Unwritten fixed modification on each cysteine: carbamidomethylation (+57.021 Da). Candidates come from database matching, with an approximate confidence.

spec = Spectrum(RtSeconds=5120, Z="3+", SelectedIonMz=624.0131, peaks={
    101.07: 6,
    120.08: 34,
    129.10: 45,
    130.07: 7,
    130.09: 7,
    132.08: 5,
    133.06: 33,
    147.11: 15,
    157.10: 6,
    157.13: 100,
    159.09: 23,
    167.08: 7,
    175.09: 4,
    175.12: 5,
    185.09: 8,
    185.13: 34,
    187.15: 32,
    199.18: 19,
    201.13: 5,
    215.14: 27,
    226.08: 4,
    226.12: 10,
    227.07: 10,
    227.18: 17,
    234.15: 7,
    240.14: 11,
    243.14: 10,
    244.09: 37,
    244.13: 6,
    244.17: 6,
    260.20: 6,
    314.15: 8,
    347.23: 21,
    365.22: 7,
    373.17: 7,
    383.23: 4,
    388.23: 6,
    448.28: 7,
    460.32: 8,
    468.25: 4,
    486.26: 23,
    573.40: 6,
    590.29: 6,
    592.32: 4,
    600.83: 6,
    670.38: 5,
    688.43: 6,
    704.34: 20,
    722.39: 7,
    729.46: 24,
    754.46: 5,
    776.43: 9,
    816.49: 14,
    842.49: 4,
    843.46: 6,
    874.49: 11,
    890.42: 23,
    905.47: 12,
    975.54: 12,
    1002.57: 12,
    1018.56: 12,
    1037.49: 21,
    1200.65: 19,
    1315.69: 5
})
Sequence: AILEKDPQTGEDIISLK - near certain
Modified residues: none
Calculated monoisotopic mass: 1869.0095 Da
Precursor error: +4.3 ppm
Bonds covered: 12 of 16
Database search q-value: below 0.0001
From protein: Mitochondrial 54S ribosomal protein YmL16 (MRPL6, A0A1D8PRP9)
What each peak is:
mz,ion
101.07,immonium Q
129.10,y1-H2O
130.09,y1-NH3
147.11,y1
157.13,a2
185.13,b2
260.20,y2
347.23,y3
373.17,internal EKD
460.32,y4
486.26,internal LEKD
573.40,y5
592.32,y11-NH3 2+
600.83,y11 2+
670.38,b6
688.43,y6
722.39,y13 2+
843.46,y15 2+
874.49,y8
975.54,y9
1200.65,y11
1315.69,y12
Further peaks fit a co-eluting peptide: DQWSPALTISK (2+, m/z 623.33): y2 234.15, b2 244.09, y4 448.28, y7 729.46, y8 816.49, y9 1002.57

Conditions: Species of origin: Candida albicans. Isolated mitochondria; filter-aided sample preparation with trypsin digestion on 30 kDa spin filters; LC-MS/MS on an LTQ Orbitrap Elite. Conditions of this sample: material: isolated mitochondria; extract: FASP trypsin digest. Proteolytic enzyme: trypsin. Instrument = LTQ Orbitrap Elite; fragmentation = HCD.